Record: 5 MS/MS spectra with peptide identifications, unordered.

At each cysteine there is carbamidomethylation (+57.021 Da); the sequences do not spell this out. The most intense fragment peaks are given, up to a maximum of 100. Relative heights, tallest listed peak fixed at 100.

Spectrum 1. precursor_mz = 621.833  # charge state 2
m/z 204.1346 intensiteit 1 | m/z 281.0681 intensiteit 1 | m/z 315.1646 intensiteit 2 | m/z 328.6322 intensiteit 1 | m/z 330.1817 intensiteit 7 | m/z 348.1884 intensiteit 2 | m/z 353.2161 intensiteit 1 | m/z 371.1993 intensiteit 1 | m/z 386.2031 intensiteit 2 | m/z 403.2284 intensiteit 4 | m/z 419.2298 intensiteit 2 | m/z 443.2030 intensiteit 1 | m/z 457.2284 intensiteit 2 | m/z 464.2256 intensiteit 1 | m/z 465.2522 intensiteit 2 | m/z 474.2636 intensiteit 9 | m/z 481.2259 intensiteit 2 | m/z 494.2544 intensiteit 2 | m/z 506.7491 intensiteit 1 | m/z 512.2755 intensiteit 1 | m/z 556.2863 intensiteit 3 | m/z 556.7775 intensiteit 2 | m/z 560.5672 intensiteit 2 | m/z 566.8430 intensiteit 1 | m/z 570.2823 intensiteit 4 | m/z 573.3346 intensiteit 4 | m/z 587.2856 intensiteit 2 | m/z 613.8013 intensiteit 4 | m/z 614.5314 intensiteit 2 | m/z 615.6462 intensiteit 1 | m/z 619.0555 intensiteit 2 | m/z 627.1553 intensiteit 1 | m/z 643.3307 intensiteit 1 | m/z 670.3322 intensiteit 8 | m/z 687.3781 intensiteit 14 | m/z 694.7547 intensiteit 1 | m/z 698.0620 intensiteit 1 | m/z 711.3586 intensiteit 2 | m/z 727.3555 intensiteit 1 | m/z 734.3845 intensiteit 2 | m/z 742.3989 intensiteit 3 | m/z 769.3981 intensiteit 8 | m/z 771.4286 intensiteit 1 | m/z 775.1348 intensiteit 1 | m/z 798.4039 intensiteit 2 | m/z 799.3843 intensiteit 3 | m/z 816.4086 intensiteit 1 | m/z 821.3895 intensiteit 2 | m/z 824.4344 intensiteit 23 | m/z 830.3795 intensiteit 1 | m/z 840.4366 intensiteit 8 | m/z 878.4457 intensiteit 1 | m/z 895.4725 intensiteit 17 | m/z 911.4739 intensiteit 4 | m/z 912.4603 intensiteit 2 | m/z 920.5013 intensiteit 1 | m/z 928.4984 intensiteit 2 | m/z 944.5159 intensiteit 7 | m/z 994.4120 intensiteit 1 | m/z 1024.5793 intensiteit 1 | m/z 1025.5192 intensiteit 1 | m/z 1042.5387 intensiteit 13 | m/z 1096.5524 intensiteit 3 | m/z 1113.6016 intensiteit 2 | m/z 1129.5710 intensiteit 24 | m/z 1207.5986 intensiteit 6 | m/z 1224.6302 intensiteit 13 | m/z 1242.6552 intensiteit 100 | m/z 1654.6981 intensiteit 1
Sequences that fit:
1. ISFAHNVAAQGK (confidence 99%)
Intensity explained: 74%
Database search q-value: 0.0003
Precursor neutral mass: 1241.651 Da
Matched peaks: y2 = 204.1346; y3-17 = 315.1646; b3-18 = 330.1817; b3 = 348.1884; y4-17 = 386.2031; y4 = 403.2284; b4 = 419.2298; internal-SFAH = 443.2030; y5 = 474.2636; b5 = 556.2863; y11-17^2 = 556.7775; y6 = 573.3346; b6 = 670.3322; y7 = 687.3781; b7 = 769.3981; y8 = 824.4344; b8 = 840.4366; y9-17 = 878.4457; y9 = 895.4725; b9 = 911.4739; y10-17 = 1025.5192; y10 = 1042.5387; b11 = 1096.5524; y11 = 1129.5710; precursor = 1242.6552

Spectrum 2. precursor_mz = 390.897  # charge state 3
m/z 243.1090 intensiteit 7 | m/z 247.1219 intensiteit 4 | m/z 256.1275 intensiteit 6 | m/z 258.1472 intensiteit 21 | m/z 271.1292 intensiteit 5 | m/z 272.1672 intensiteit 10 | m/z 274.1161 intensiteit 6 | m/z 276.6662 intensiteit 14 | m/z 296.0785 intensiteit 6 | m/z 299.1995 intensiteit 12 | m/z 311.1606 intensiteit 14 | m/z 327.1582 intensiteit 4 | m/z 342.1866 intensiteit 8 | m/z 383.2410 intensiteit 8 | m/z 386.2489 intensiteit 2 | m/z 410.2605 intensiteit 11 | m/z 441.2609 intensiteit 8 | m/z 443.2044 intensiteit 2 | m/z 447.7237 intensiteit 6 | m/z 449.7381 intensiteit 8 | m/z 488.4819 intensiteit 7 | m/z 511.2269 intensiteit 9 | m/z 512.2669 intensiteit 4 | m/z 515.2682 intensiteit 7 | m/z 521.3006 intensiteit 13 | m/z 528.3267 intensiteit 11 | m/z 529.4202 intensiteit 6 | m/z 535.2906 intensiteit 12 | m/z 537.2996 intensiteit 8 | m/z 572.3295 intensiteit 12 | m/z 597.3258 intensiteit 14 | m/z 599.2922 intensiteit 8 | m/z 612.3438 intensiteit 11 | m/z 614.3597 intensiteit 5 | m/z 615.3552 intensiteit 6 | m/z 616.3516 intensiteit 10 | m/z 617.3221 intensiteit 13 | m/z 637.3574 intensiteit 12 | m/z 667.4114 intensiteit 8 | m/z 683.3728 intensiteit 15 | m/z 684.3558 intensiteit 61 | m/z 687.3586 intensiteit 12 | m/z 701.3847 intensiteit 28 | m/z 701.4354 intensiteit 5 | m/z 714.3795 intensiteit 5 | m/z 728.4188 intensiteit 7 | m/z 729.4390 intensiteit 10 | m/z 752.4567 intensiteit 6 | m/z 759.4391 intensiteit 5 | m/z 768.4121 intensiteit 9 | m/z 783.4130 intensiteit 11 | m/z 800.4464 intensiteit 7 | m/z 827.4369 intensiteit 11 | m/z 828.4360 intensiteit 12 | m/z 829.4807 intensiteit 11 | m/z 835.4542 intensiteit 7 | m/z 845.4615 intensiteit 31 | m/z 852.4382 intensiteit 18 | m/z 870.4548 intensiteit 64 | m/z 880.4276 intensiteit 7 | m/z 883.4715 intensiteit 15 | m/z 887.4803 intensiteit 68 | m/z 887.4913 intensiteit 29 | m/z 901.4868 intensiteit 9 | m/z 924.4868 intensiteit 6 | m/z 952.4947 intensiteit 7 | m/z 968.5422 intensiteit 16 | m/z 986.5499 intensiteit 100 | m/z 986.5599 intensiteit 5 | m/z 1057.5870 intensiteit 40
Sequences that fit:
1. LAVSVSWRPR (confidence 99%)
Intensity explained: 48%
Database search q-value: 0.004
Precursor neutral mass: 1169.669 Da
Matched peaks: y2 = 272.1672; internal-SW = 274.1161; y5-18^2 = 342.1866; y3-18 = 410.2605; b8-18^2 = 441.2609; y4-17 = 597.3258; y4 = 614.3597; y5-18 = 683.3728; y5-17 = 684.3558; y5 = 701.3847; y6-17 = 783.4130; y6 = 800.4464; y7-17 = 870.4548; y7 = 887.4803; y8-18 = 968.5422; y8 = 986.5499; y9 = 1057.5870

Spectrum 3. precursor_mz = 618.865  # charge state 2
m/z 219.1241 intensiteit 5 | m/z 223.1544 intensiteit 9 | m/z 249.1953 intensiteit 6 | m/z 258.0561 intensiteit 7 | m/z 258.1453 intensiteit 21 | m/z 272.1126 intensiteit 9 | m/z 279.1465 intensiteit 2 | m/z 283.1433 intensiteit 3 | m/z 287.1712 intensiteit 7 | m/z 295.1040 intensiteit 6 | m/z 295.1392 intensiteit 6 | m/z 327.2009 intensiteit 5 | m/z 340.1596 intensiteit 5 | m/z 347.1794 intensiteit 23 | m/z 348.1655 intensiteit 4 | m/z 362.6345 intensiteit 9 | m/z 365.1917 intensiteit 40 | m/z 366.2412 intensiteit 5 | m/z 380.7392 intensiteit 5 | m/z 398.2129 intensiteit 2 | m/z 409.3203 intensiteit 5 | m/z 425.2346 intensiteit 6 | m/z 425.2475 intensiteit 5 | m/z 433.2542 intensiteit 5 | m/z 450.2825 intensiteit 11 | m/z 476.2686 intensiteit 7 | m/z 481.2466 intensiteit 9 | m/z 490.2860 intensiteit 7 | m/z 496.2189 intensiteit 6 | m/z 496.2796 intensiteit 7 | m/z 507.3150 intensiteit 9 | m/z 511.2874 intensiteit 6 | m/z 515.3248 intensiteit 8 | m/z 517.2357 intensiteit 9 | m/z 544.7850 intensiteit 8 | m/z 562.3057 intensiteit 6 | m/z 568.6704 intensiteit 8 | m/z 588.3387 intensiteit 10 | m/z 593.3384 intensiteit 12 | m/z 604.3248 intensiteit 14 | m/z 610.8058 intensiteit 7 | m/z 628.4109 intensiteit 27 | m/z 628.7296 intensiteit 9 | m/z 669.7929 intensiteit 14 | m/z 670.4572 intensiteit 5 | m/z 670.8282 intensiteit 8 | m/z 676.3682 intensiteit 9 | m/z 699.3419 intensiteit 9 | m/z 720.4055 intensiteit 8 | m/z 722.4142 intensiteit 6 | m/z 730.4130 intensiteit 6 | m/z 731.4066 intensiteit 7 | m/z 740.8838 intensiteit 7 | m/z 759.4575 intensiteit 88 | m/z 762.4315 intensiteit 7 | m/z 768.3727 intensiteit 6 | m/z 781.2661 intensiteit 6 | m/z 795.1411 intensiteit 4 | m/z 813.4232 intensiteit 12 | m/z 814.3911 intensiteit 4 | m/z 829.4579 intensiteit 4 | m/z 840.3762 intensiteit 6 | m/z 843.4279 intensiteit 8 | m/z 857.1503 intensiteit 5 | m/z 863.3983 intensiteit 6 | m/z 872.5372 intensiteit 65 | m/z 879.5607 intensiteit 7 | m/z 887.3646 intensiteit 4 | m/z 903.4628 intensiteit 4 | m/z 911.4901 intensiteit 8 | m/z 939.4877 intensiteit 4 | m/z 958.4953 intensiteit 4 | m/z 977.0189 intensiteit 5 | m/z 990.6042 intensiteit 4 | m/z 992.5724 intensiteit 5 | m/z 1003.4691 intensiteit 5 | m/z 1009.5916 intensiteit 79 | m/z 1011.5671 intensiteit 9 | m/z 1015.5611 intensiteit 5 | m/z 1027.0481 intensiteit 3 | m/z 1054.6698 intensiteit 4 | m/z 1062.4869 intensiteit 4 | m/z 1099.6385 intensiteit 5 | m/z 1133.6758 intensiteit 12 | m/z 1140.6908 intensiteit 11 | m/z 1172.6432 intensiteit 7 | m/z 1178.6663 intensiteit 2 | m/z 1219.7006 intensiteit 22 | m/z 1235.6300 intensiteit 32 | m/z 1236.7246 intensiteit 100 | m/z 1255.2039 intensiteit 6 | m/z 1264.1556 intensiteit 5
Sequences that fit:
1. NLHLMLQLVR (confidence 99%)
Intensity explained: 42%
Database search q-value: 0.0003
Precursor neutral mass: 1235.715 Da
Matched peaks: b3-18 = 347.1794; b3-17 = 348.1655; b3 = 365.1917; y4 = 515.3248; y5 = 628.4109; y6 = 759.4575; y7 = 872.5372; y8-17 = 992.5724; y8 = 1009.5916; precursor = 1236.7246

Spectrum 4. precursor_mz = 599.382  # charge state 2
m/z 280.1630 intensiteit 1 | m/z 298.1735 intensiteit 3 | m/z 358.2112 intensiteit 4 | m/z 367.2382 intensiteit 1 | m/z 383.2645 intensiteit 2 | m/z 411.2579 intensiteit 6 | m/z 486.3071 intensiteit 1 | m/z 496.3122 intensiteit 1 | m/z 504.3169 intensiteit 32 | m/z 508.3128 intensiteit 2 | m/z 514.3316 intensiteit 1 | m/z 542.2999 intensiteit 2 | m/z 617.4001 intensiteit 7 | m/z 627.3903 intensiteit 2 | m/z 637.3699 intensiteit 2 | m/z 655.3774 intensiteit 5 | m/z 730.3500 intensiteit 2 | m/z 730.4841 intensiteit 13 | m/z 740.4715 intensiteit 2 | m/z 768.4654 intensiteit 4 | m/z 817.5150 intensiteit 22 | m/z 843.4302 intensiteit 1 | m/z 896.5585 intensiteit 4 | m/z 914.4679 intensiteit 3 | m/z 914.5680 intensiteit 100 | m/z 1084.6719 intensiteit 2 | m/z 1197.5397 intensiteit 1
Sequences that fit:
1. LGIPSLLPFLK (confidence 99%)
Intensity explained: 90%
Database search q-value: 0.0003
Precursor neutral mass: 1196.749 Da
Matched peaks: internal-IPS-18 = 280.1630; internal-IPS = 298.1735; internal-LPF = 358.2112; internal-IPSL = 411.2579; y4-18 = 486.3071; y4 = 504.3169; internal-PSLLP = 508.3128; y9^2 = 514.3316; y5 = 617.4001; internal-PSLLPF = 655.3774; y6 = 730.4841; y7 = 817.5150; y8-18 = 896.5585; y8 = 914.5680; y10 = 1084.6719

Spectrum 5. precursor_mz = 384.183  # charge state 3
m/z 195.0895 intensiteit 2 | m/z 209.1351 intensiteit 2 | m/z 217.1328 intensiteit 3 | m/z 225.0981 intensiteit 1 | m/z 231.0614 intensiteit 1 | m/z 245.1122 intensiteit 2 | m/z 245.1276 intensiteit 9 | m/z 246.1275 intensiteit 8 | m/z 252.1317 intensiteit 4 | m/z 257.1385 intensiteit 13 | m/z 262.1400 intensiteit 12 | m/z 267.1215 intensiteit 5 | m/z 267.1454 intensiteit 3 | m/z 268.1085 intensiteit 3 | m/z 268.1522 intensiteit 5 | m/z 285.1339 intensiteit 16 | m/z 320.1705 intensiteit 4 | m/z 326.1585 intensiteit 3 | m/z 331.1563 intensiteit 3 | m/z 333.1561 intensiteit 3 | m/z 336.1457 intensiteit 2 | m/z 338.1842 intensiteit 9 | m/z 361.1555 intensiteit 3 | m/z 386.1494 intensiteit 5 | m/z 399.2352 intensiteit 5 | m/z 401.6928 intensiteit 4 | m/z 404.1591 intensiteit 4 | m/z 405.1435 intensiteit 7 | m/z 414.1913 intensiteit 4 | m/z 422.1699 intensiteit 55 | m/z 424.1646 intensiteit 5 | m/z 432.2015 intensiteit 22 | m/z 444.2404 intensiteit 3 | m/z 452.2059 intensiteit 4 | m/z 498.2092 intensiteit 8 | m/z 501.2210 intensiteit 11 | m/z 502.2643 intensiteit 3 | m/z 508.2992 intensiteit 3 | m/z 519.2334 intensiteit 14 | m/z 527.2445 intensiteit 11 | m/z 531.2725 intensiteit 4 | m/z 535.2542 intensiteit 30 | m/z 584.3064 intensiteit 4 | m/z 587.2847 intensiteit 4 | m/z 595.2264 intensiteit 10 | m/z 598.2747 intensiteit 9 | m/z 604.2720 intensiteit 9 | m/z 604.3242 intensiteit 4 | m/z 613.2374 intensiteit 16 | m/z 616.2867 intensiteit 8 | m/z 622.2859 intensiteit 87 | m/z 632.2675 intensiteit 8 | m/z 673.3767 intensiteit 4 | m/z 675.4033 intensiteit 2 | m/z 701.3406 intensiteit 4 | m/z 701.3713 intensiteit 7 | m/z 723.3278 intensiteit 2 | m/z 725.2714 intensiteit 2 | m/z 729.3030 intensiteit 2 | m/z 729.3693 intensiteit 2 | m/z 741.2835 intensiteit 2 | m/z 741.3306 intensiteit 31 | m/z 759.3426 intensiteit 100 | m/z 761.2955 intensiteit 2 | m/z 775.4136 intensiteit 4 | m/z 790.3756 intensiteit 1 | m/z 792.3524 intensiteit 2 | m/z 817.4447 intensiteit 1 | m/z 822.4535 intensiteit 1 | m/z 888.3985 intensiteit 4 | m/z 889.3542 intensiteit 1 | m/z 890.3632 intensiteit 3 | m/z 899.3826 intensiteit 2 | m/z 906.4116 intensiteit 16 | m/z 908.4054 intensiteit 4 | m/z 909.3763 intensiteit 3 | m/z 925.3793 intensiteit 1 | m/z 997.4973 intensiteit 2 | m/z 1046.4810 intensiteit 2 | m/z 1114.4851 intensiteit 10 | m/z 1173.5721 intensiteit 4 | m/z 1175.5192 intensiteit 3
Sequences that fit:
1. PFFHSLCDK (confidence 99%)
Intensity explained: 71%
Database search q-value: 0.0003
Precursor neutral mass: 1149.527 Da
Matched peaks: a2 = 217.1328; internal-HS = 225.0981; y2-17 = 245.1122; b2 = 245.1276; internal-FH-28 = 257.1385; y2 = 262.1400; internal-FH = 285.1339; internal-HSL-18 = 320.1705; internal-HSL = 338.1842; internal-SLC = 361.1555; y3-18 = 404.1591; y3-17 = 405.1435; y3 = 422.1699; internal-FFH = 432.2015; internal-HSLC = 498.2092; internal-FFHS = 519.2334; y8^2 = 527.2445; y4 = 535.2542; b5-18 = 598.2747; y5-18 = 604.2720; b5 = 616.2867; y5 = 622.2859; a6 = 701.3713; b6 = 729.3693; y6-18 = 741.3306; y6 = 759.3426; y7-18 = 888.3985; y7 = 906.4116

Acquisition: Taxon: Mus musculus. The study examines the role of Lima1 in mouse embryos and pluripotent stem cells, including its control by the naive pluripotency circuit and its function in membrane blebbing and mitochondrial energetics. This proteomics dataset identifies potential Lima1 interactors by proximity-dependent biotinylation followed by enrichment of biotinylated peptides. Conditions of this sample: treatment: proximity-dependent biotinylation of Lima1 interactors; extract: anti-biotin antibody enrichment of biotinylated peptides. The protease here was trypsin. The peptides were measured on timsTOF Pro. Where isotope peaks gave a fragment's charge, it was converted to its singly charged m/z.